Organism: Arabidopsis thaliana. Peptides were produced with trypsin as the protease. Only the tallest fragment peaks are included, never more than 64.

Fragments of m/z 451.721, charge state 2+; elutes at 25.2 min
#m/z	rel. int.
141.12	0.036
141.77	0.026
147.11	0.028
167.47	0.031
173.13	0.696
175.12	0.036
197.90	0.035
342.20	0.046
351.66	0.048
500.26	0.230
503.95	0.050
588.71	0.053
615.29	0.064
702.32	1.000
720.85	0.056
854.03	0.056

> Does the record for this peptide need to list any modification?
No reportable modification.

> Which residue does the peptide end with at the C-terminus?
R (arginine).

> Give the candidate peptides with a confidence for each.
SISDTHSR
Assignment confidence: 98%

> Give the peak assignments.
y6+ = 702.32, a2+ = 173.13, y4+ = 500.26, y5+ = 615.29, y6++ = 351.66, y1+ = 175.12

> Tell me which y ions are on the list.
y1, y4, y5 and y6.

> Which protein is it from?
Ethanolamine-phosphate cytidylyltransferase (PECT1, Q9ZVI9), residues 197 to 204.

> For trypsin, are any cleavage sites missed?
None present.

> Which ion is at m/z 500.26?
Ion y4+ is the peak at m/z 500.26: the last 4 residues (THSR), charge 1+.